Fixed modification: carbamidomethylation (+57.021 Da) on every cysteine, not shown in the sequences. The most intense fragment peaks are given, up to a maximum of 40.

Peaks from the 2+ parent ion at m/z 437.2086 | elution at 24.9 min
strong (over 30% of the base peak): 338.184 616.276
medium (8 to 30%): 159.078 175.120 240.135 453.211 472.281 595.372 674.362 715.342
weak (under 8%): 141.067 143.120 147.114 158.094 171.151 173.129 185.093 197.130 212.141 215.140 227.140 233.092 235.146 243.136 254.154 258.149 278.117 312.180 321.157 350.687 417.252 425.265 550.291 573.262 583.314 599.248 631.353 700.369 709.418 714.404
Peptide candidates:
#1 GTVYN[Deamidated]YR (secure, 99%)
Mods: deamidation on N5
Chemical formula: C39H56N10O13
Matched intensity: 70%
Cleavages seen: 5 of 6
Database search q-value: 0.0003
Protein match: Complement C5 (C5, P01031)
Protein's organism: Homo sapiens
Precursor neutral mass: 872.403 Da
Residues the ladder does not order: G1-T2
Ion assignments:
338.184,y2
616.276,y4
453.211,y3
715.342,y5
175.120,y1
240.135,b3-H2O
159.078,b2
141.067,b2-H2O
321.157,y2-NH3
599.248,y4-NH3
158.094,y1-NH3
258.149,b3

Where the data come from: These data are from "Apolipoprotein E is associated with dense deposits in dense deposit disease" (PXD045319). This sample is of Homo sapiens origin. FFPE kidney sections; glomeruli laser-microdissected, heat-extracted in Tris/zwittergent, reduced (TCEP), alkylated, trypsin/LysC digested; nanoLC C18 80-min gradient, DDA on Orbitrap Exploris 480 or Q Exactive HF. Sample conditions: material: laser-microdissected glomeruli (FFPE kidney biopsy); clinical group: dense deposit disease. Enzyme used for proteolysis: trypsin.